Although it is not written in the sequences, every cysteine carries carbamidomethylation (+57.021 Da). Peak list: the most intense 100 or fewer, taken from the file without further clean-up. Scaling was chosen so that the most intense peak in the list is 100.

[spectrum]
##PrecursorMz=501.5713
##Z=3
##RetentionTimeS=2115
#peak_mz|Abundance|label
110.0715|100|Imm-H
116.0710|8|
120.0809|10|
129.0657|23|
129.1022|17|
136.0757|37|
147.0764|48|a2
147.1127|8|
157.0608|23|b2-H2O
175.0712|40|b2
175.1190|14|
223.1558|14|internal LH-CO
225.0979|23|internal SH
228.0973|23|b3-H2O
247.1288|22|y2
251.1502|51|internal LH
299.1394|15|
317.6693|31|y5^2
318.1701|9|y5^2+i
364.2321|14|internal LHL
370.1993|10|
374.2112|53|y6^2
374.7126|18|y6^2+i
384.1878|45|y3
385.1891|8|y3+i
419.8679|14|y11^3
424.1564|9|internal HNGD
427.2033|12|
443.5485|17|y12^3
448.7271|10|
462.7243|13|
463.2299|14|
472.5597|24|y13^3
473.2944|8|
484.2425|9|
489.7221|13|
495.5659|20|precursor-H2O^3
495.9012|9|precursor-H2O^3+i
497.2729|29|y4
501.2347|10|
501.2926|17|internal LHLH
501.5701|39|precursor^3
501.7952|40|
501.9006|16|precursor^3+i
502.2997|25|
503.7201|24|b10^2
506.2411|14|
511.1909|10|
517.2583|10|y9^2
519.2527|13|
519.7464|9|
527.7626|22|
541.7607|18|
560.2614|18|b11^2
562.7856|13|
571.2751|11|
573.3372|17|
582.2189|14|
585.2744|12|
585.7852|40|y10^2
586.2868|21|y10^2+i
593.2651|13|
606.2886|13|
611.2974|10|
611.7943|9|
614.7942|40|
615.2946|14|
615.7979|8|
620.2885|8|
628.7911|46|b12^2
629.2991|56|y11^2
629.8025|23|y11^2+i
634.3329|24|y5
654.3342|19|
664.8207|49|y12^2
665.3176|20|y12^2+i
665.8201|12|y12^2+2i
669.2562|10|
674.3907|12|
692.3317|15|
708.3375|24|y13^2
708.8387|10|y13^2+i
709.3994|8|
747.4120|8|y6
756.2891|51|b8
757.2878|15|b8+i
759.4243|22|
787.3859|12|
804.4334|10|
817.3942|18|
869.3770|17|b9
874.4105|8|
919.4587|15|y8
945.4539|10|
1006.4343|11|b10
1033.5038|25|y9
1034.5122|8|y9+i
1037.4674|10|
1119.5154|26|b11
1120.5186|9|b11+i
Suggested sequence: SSASHNGDLHLHLD, 99%
Calculated mass: 1501.6910 Da | Intensity explained: 64% | Protein match: Suppressor of cytokine signaling 6 (SOCS6, O14544) | Residues: 193-206 | Species: Homo sapiens | Measured neutral mass: 1501.692 Da | Residues the ladder does not order: G7-D8, L13-D14

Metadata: The sample was prepared from Homo sapiens. Fragmentation used: HCD.